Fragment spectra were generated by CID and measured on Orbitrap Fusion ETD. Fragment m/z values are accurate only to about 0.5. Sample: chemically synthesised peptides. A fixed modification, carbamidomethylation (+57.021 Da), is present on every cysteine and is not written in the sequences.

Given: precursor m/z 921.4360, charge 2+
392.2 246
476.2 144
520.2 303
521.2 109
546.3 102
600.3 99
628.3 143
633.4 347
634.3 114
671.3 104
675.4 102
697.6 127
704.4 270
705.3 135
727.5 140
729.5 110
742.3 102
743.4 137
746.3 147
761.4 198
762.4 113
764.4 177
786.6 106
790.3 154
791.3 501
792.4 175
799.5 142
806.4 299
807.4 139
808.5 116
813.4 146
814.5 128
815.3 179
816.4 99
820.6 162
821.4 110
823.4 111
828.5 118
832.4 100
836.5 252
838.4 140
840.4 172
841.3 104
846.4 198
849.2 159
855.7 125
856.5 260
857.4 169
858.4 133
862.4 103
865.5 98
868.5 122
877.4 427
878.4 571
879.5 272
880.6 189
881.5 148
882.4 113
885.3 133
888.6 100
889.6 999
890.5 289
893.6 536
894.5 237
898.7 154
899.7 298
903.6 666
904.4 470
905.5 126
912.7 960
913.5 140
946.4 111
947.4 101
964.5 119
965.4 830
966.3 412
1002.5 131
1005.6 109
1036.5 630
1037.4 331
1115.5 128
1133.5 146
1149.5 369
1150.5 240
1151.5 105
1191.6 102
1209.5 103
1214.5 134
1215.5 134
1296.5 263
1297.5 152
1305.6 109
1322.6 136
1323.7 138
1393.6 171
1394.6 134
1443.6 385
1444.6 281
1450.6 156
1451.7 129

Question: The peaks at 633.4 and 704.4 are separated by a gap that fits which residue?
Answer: Measured gap 71.0 versus residue mass 71.0: a match to alanine (A).

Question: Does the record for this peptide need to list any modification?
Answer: Yes, the following: oxidation on M6.

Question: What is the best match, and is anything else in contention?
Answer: MPAVFM[Oxidation]LASSSALQCGR
Estimated confidence: very strong

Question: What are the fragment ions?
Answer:
392.2 y3+
520.2 y4+
521.2 y4+ 13C
546.3 b5+
633.4 y5+
634.3 y5+ 13C
675.4 b6-H2O+
704.4 y6+
705.3 y6+ 13C
791.3 y7+
792.4 y7+ 13C
806.4 b7+
807.4 b7+ 13C
877.4 b8+
878.4 y8+
879.5 y8+ 13C
912.7 precursor-H2O++
964.5 b9+
965.4 y9+
966.3 y9+ 13C
1036.5 y10+
1037.4 y10+ 13C
1149.5 y11+
1150.5 y11+ 13C
1209.5 b12+
1296.5 y12+
1297.5 y12+ 13C
1322.6 b13+
1323.7 b13+ 13C
1443.6 y13+
1444.6 y13+ 13C
1450.6 b14+
1451.7 b14+ 13C

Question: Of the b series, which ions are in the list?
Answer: b5, b7, b8, b9, b12, b13 and b14.

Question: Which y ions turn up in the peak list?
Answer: y3, y4, y5, y6, y7, y8, y9, y10, y11, y12 and y13.

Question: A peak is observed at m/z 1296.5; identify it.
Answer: Ion y12+ is the peak at m/z 1296.5: the last 12 residues (MLASSSALQCGR), charge 1+.